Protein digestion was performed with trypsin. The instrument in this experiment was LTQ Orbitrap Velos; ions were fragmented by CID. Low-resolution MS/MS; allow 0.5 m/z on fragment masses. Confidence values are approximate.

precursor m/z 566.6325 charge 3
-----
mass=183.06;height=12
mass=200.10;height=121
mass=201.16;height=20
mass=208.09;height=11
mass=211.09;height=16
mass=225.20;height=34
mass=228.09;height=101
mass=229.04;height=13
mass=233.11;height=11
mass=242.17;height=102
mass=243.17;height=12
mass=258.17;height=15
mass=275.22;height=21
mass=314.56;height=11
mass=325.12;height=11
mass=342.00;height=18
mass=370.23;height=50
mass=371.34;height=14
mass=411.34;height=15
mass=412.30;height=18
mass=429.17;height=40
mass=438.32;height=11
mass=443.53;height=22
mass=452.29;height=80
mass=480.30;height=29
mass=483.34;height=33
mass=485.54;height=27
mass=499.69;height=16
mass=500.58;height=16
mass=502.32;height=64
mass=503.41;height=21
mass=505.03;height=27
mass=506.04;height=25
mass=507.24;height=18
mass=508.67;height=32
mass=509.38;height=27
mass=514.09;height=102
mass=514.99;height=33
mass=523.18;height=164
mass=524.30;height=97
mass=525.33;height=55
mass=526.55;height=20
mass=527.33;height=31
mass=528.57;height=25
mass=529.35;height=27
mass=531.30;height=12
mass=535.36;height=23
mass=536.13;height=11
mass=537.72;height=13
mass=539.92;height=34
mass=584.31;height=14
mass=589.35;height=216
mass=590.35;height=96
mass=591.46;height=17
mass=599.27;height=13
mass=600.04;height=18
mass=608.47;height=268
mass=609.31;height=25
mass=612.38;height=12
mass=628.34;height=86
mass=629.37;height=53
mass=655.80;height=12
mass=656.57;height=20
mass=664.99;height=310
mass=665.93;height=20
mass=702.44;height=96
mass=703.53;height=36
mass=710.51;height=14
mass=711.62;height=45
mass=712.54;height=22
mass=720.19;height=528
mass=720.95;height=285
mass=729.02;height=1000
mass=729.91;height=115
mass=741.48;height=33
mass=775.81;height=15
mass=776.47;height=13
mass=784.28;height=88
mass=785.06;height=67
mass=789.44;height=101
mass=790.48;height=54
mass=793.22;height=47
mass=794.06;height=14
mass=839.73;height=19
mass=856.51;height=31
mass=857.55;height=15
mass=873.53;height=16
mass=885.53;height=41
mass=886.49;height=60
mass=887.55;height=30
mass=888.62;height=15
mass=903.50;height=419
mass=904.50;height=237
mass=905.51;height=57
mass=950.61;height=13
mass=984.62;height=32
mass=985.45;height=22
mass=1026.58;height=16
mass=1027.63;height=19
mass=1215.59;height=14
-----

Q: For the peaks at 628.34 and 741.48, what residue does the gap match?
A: Taking the difference yields 113.14, in agreement with leucine or isoleucine (L/I), residue mass 113.08.

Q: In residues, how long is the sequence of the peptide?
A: Residues: 16.

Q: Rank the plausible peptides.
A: IQQITSGNDITGHSVK - 0.99

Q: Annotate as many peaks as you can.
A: 225.20 is b(2)-17, 228.09 is y(2)-18, 242.17 is b(2), 370.23 is b(3), 371.34 is b(3) 13C, 452.29 is y(4)-18, 483.34 is b(4), 509.38 is y(5)-18, 514.09 is y(10)^2, 523.18 is y(15)-18^3, 527.33 is y(5), 608.47 is y(12)^2, 628.34 is y(6), 664.99 is y(13)^2, 729.02 is y(14)^2, 741.48 is y(7), 784.28 is y(15)-18^2 or y(15)-17^2, 856.51 is y(8), 857.55 is y(8) 13C

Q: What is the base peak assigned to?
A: The signal at m/z 729.02 corresponds to y(14)^2, namely the last 14 residues (QITSGNDITGHSVK), charge 2+.

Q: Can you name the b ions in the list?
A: b2, b3 and b4.

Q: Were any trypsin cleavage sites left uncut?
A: It has none.